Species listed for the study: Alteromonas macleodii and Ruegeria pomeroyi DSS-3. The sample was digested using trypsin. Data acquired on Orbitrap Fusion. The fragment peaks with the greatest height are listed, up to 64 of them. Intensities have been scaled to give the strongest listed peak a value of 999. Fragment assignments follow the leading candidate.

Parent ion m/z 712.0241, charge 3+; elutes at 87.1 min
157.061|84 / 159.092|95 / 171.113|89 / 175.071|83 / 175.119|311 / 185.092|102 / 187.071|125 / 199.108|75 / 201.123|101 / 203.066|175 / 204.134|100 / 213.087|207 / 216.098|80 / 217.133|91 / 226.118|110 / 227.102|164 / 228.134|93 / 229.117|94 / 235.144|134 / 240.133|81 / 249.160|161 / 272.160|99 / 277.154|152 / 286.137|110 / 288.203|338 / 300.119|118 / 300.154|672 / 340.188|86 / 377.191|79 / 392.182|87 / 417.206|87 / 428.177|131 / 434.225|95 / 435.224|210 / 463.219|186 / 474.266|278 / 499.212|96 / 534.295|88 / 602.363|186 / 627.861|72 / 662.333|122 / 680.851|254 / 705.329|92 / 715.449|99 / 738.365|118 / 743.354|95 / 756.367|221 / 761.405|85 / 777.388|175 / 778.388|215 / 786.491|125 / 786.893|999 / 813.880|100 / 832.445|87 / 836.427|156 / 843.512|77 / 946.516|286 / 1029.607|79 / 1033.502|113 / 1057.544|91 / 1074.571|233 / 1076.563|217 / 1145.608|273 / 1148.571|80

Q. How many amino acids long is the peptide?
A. The peptide has 19 residues.

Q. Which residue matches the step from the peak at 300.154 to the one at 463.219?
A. A difference of 163.065 is observed; it matches tyrosine (Y), residue mass 163.063.

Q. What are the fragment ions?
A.
  786.89 y14++
  300.15 b3
  288.20 y2
  175.12 y1
  946.52 y8
  474.27 y4
  1145.61 y10
  680.85 y12++
  1074.57 y9
  435.22 a4
  213.09 internal PD
  463.22 b4
  602.36 y5
  249.16 internal LY-CO
  836.43 y15++
  277.15 internal LY
  428.18 internal PDSQ
  187.07 b2
  738.37 y13++
  300.12 internal PDS
  185.09 internal PD-CO
  201.12 internal DL-CO
  272.16 a3
  715.45 y6
  499.21 internal PDSQA
  229.12 internal DL
  1057.54 y9-NH3
  392.18 internal DLY
  216.10 internal SQ

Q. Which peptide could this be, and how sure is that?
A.
- ADLYVPDSQAQC(cam)ALKGELR (very strong)
Further peaks fit a co-eluting peptide: SDSPEIVQKAPFAVEVTEGK (3+, m/z 711.03): b2 203.07, y2 204.13, y4 434.23, y6 662.33, y7 761.41, y8 832.45, y10 1076.56